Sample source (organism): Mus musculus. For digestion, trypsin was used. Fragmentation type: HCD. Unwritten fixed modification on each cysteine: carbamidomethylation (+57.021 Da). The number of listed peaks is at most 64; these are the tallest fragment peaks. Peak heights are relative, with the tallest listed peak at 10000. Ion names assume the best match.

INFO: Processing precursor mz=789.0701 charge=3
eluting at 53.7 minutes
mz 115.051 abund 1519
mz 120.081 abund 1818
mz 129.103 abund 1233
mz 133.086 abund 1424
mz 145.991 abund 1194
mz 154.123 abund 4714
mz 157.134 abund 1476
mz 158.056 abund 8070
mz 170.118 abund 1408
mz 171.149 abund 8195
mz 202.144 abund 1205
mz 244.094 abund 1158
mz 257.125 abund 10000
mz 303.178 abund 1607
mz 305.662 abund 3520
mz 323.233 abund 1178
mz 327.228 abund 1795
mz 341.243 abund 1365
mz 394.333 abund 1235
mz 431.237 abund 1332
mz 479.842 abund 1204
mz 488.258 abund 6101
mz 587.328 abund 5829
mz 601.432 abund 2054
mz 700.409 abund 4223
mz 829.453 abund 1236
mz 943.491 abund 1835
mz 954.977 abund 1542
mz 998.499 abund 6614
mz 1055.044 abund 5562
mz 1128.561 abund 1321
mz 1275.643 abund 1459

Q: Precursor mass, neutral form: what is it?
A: Neutral mass = 3 × (m/z − 1.00728) = 2364.188 Da.

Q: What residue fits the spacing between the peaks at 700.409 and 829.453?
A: The two peaks differ by 129.044; this matches glutamate (E), residue mass 129.043.

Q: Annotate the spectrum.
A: immonium F (120.081), b1 (158.056), NE internal (244.094), b2 (257.125), y2 (303.178), y3 (431.237), y4 (488.258), y5 (587.328), y6 (700.409), y7 (829.453), y8 (943.491), y16^2 (954.977), y17^2 (998.499), y18^2 (1055.044), b10 (1128.561), b11 (1275.643)

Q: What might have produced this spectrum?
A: (carb)-NVLSLTDRGEFFNELVGQQR (85%)

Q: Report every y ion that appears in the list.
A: y2, y3, y4, y5, y6, y7, y8, y16, y17 and y18.